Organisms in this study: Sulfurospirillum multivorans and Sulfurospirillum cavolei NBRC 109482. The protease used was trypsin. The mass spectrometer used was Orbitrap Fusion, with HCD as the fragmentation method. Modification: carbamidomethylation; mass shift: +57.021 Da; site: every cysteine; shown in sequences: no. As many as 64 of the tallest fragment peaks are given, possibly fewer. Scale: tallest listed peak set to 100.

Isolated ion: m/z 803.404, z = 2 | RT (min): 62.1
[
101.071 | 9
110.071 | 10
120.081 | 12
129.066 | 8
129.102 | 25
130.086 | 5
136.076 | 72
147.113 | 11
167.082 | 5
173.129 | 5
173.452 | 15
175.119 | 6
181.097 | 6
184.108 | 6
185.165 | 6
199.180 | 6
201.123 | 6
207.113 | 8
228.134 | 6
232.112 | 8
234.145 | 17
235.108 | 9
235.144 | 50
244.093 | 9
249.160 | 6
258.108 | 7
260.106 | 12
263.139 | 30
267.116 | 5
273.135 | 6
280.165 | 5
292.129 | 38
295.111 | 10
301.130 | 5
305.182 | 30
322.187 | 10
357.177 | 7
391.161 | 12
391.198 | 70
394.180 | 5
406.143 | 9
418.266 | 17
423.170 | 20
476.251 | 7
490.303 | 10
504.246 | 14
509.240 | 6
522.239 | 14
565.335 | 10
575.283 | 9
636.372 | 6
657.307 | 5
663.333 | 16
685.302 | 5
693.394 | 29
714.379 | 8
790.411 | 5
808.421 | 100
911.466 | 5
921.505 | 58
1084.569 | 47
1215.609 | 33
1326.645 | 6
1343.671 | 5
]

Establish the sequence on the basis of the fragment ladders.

The uncharged mass of the precursor at m/z 803.404 (2+) is 1604.793 Da.

The y ions, taken from the C-terminus, build up from water plus a proton (19.018):
y1 147.113: +128.095 = K
y2 234.145: +87.032 = S
y3 305.182: +71.037 = A
y4 418.266: +113.084 = L/I
y5 565.335: +147.069 = F
y6 636.372: +71.037 = A
y7 693.394: +57.022 = G
y8 808.421: +115.027 = a gap consistent with D
y9 921.505: +113.084 = L/I
y10 1084.569: +163.064 = Y
y11 1215.609: +131.040 = M
y12 1343.671: +128.062 = Q
The last y ion falls 262.13 short of MH+, which corresponds to a gap consistent with V + Y

The b ladder begins at 1.007 (a proton) and is read from the N-terminus:
b2 263.139: +262.132 = a gap consistent with V + Y
b3 391.198: +128.059 = Q
b4 522.239: +131.041 = M
b5 685.302: +163.063 = Y

The steps fix [262.132]QMYL[115.027]GAFLASK, where a mass stands for residues that they leave open. Leu and Ile weigh the same, so both are written L.

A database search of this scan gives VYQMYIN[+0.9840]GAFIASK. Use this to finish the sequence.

- VY: calculated 262.132, observed 262.132
- N[+0.9840]: calculated 115.027, observed 115.027
The whole peptide comes to 1604.791 Da, against 1604.793 measured.

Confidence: 99%
Fragment matches:
mz,ion
101.071,imm. Q
120.081,imm. F
129.066,int. GA
129.102,y1-H2O+
130.086,y1-NH3+
136.076,imm. Y
147.113,y1+
232.112,int. QM-CO
234.145,y2+
235.144,a2+
244.093,int. N[+0.9840]GA
260.106,int. QM
263.139,b2+
267.116,int. MY-CO
292.129,int. YQ
295.111,int. MY
305.182,y3+
357.177,int. IN[+0.9840]GA
391.161,int. N[+0.9840]GAF
391.198,b3+
418.266,y4+
423.170,int. YQM
522.239,b4+
565.335,y5+
636.372,y6+
657.307,a5+
663.333,y12-H2O++
685.302,b5+
693.394,y7+
790.411,y8-H2O+
808.421,y8+
921.505,y9+
1084.569,y10+
1215.609,y11+
1326.645,y12-NH3+
1343.671,y12+